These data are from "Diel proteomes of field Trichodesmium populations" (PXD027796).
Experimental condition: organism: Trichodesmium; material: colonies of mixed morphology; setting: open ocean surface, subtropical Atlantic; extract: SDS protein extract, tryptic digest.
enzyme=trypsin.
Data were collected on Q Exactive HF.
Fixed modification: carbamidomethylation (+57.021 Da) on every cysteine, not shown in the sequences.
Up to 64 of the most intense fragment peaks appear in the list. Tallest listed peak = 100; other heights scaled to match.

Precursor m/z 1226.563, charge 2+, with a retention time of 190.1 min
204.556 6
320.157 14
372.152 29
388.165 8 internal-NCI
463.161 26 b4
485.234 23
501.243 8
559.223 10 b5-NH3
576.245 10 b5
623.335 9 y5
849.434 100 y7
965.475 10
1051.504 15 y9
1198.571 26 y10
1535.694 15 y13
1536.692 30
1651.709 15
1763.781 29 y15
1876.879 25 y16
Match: TSNCIILDSSYFSDPESEFLK
Confidence in the match: 90%
Next best: n/a
Modifications: only the fixed ones
Molecular formula: C108H162N24O39S
Share of listed intensity explained: 67%
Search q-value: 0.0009
Observed mass: 2451.111 Da
Order taken from the database: T1-C4, L7-D8, S9-Y11, S13-D14, P15-E16, S17-K21